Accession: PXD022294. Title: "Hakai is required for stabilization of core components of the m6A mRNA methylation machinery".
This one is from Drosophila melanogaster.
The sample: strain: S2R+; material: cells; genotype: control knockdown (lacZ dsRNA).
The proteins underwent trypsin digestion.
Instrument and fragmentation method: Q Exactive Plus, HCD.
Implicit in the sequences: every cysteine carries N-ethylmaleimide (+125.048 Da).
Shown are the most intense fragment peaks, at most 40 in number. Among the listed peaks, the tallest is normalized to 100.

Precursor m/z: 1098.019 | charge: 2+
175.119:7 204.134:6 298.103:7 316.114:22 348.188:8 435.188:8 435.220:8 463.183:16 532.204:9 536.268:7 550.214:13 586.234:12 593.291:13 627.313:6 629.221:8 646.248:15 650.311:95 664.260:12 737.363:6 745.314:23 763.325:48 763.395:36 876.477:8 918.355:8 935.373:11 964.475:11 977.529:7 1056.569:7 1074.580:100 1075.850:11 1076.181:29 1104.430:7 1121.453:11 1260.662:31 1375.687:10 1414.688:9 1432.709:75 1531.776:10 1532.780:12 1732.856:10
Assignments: y2 at 204.134 | y4 at 348.188 | y5 at 435.220 | y6 at 536.268 | y7 at 593.291 | y8 at 650.311 | y9 at 763.395 | y10 at 876.477 | y11 at 977.529 | y12 at 1074.580 | y13 at 1260.662 | y14 at 1375.687 | y15 at 1432.709 | y16 at 1531.776 | y18 at 1732.856 | b3 at 316.114 | b4 at 463.183 | b5 at 550.214 | b6 at 664.260 | b7 at 763.325 | b9 at 935.373 | b10 at 1121.453 | y12-H2O at 1056.569 | y15-H2O at 1414.688 | b3-H2O at 298.103 | b5-H2O at 532.204 | b6-H2O at 646.248 | b7-H2O at 745.314 | b9-NH3 at 918.355 | b10-NH3 at 1104.430 | a4 at 435.188 | y16 M+1 at 1532.780
Possible identities: {"(+42.01)-ASDFSNVGDWPTLIGGTSGSGK": 0.85, "another sequence or form": 0.15}
Modified residues: acetylation on the N-terminus; Chemical formula: C95H143N25O35; Calculated mass: 2194.0178 Da; Explained intensity: 88%; Bond coverage: 17 of 21; Taxon: Drosophila melanogaster; Residues the ladder does not order: A1-D3, G19-S20, G21-K22